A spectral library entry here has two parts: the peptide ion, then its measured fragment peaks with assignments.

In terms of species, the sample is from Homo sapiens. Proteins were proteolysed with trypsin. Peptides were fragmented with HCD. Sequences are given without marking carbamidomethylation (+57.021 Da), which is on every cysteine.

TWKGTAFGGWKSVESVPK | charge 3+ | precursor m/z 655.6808
120.082   4 imm. F
129.066   11
129.103   42 y1-H2O
130.066   3
130.087   3 y1-NH3
132.081   9
136.076   2
147.113   11 y1
159.092   11 imm. W
159.113   3 SV-CO internal
170.060   2
187.087   9
187.108   2 SV internal
209.129   1
212.104   2
226.156   16 y2-H2O
227.141   2 y2-NH3
244.167   100 y2
260.140   47 a2
288.135   26 b2
298.158   5
315.183   4 WK internal
316.152   1 SVE internal
343.235   2 y3
358.210   3 KGTA internal
385.173   2
416.234   2 b3
430.268   6 y4
437.257   3 y8^2
473.255   2 b4
484.242   3
505.278   3
554.297   3
559.313   4 y5
559.972   13 y16^3
574.303   2 b5
587.322   2 y11^2
603.357   2
607.330   2
612.341   2
619.324   2
622.000   4 y17^3
630.347   4
641.008   2
645.336   4 b6
649.681   2 parent-H2O^3
650.013   4 parent-H2O^3 iso1
658.383   2 y6
659.287   2
660.853   3 y12^2
668.343   2
694.865   2 b13-H2O^2
696.372   4 y13^2
703.875   4
708.872   2
717.874   4
731.403   3
744.374   2
745.412   14 y7
746.896   4 y14^2
747.407   4
766.402   3 y15-H2O^2
768.390   3 b14^2
774.382   1
775.407   38 y15^2
792.405   3 b7
802.899   3 b15-H2O^2
805.402   6
811.906   4 b15^2
812.408   4 b15^2 iso1
822.434   1
830.448   3 y16-H2O^2
830.946   3 y16-NH3^2
831.435   2
838.934   2
839.454   43 y16^2
847.443   4
852.436   2 b16-H2O^2
861.442   5 b16^2
873.508   5 y8
892.439   1
906.450   3 b9
913.425   2
930.468   2
933.498   3
991.494   2
1059.575   1
1066.373   2
1074.521   2 b10-H2O
1092.531   4 b10
1116.597   1
1120.571   2
1173.630   3 y11
1207.595   2
1248.637   2
1288.644   2
1306.653   6
1406.723   1 b13
1416.728   2
1434.746   8
Probability correct: 0.99

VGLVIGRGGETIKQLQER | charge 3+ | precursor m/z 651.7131
101.072   11 imm. Q
102.056   9 imm. E
104.053   8
110.072   14
113.071   4
120.081   46
129.103   99 a2
136.076   40
141.066   5
147.113   4
157.097   20 b2
158.093   25 y1-NH3
159.113   12
173.129   5
175.119   36 y1
185.165   18
186.087   20
186.124   9
187.108   11
197.129   5
199.181   19
205.065   13
217.082   9
223.108   5
227.175   8
242.150   8 QL internal
261.160   19
270.181   52 b3
272.172   52
299.171   22
304.162   4 y2
341.255   18 a4
362.136   9
369.250   20 b4
383.266   10 GLVI internal
391.235   9
401.233   26 y6^2
432.222   12 y3
466.229   11
508.300   12 y8^2
545.305   26 y4
555.261   5
559.358   14
561.989   27 y15^3
569.598   10
596.288   6
599.684   40 y16^3
618.690   24 y17^3
619.776   12
626.298   10
643.862   5
645.710   32 parent-H2O^3
646.044   47 parent-NH3^3
661.815   5
671.821   13
673.364   69 y5
688.347   5
704.918   12 b14^2
710.290   18
725.884   14
736.403   54 y13^2
741.824   10
742.325   12
766.871   8
767.369   9
769.882   5
770.380   7
784.435   12 y6-NH3
792.945   100 y14^2
798.867   18
801.460   42 y6
812.395   10
821.891   4
823.377   22
823.944   46
830.901   13
833.969   12 y15-NH3^2
842.480   75 y15^2
854.885   10
860.430   5
862.897   14
863.398   18
876.394   20
878.418   5
887.435   8
890.512   5 y16-NH3^2
899.018   17 y16^2
899.524   22 y16^2 iso1
912.528   4
919.023   10 y17-NH3^2
922.441   5
927.533   76 y17^2
931.450   18
938.540   11 b10
941.434   9
1005.434   20
1039.591   17 b11
1118.518   10
1152.674   25 b12
1280.765   6 b13
Probability correct: 0.99

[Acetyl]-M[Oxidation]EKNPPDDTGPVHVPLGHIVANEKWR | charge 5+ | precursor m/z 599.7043
110.072   14 imm. H
120.081   7
129.102   6
162.058   2 a1
175.119   2 y1
190.053   22 b1
209.140   3 VH-CO internal
237.135   4 VH internal
240.134   11 EK-H2O internal
249.123   12
258.145   10 EK internal
276.169   5
277.118   23
310.140   3 PPD internal
315.041   2
343.235   5
361.199   3 y2
372.188   5 EKN internal
390.202   6
405.221   4
410.184   2
425.168   4 PPDD internal
447.189   7 b3
451.746   4 y7^2
454.276   5
458.712   8
463.762   2
464.013   2
471.553   3
473.937   6 y12^3
474.261   4
478.019   2
478.275   3
479.225   3
480.215   3
489.294   3 y3
490.285   3
497.235   7 b4-CH4SO
500.273   2
503.280   3
503.533   2
508.227   3
508.292   3 y8^2
516.245   5
518.309   4 PLGHI internal
534.251   9
543.224   9 b4-H2O
544.214   4
551.330   100
552.641   4 y14^3
555.789   2
561.234   33 b4
576.818   4 y9^2
583.696   3
585.055   2
587.308   3
591.325   2
596.504   2
602.320   3
605.328   7 y10^2
609.321   10
609.572   12
613.305   3
618.014   4 y16^3
618.348   6 y16^3 iso1
619.345   8
629.329   5
637.023   9 y17^3
641.255   2 b5-NH3
647.340   7
658.284   3 b5
661.844   4
664.411   4
669.853   2
670.708   9 y18^3
697.614   3
697.867   3
701.889   3 y12-NH3^2
702.116   2
702.379   4
702.618   2
709.047   9 y19^3
710.397   52 y12^2
721.434   10
732.375   6 y5
747.390   11 y20^3
759.931   8 y13^2
773.737   4
779.356   5 b14-H2O^2
779.742   14 y21^3
803.417   16 y6
808.469   17
812.092   11 y22^3
828.459   5 y14^2
902.486   22 y7
918.430   2
921.551   14
926.531   3
1015.574   9 y8
1419.771   4
Probability correct: 0.99

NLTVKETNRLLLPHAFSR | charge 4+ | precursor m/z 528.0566
110.072   19 imm. H
114.584   1
115.087   2
120.081   5 imm. F
128.108   2
129.094   2
129.103   44
136.076   3
138.092   5
141.103   8
143.118   3
147.114   3
155.108   1
155.119   17
158.094   4 y1-NH3
166.062   3
169.098   3
173.130   46 TV-CO internal
175.120   20 y1
175.132   2
182.082   2
183.114   24 TV-H2O internal
185.166   8
187.146   2 LT-CO internal
197.129   3 LT-H2O internal
199.181   5 LL-CO internal
200.141   98 a2
201.125   9 TV internal
207.126   9 PH-CO internal
209.105   3 HA internal
211.109   11 b2-NH3
215.140   3 LT internal
227.177   9 LL internal
228.136   26 b2
233.130   3
235.121   24 PH internal
245.170   2
262.151   2 y2
269.187   4
270.182   2
276.176   2
288.203   4
294.149   2
295.167   2
296.199   4
306.161   2
309.163   10 y5^2
311.173   16 b3-H2O
314.156   7
317.190   3
329.193   5
330.187   2
357.689   24 y6^2
372.194   2
373.256   3
396.265   2
409.222   28 y3
410.232   9
480.259   100 y4
484.798   3
485.296   3
520.338   3
536.325   4
561.324   3 y14^3
561.666   3
571.330   4
591.333   3
594.352   4 y15^3
598.380   3
601.858   3
614.339   2
617.319   29 y5
628.027   3 y16^3
628.370   3
633.375   16 b11-NH3^2
641.891   3
642.379   3
646.397   3
685.388   5 b6
686.360   2
711.460   8
712.912   10 y12^2
713.418   11 y12^2 iso1
714.371   86 y6
714.487   4
727.406   3
742.416   4
777.442   22 y13^2
827.455   7 y7
840.509   5
841.487   18 y14^2
855.513   9
940.591   3
954.401   3
955.388   3
968.594   19
1056.614   3
1068.666   3
1168.712   10
1665.299   3
Probability correct: 0.99

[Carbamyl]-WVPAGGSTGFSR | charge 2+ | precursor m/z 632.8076
183.188   1
187.086   21
198.087   2
202.097   4 a1
212.102   1
216.098   2
226.118   2 PAG internal
230.092   30 b1
258.161   1
297.155   2
315.166   1
329.160   4 b2
364.155   1
459.725   2 y10-H2O^2
468.729   40 y10^2
518.265   2 y11^2
560.324   1
567.284   2 y5
575.329   8
587.321   1
587.405   2
591.406   3
593.364   100
593.446   6
596.349   2
601.349   3
605.339   28
610.873   2
618.880   1
619.377   2
654.318   2 y6
711.336   3 y7
734.380   1
734.464   1
768.361   20 y8
789.497   4
833.468   1
835.507   2
839.397   14 y9
885.990   3
886.490   5
895.997   2
897.505   1
918.435   2 y10-H2O
919.427   1 y10-NH3
931.547   1
932.525   1
936.450   62 y10
949.550   4
980.530   1
995.613   1
1010.597   2
1035.523   2 y11
1041.611   2
1099.615   2
1123.680   8
Probability correct: 0.99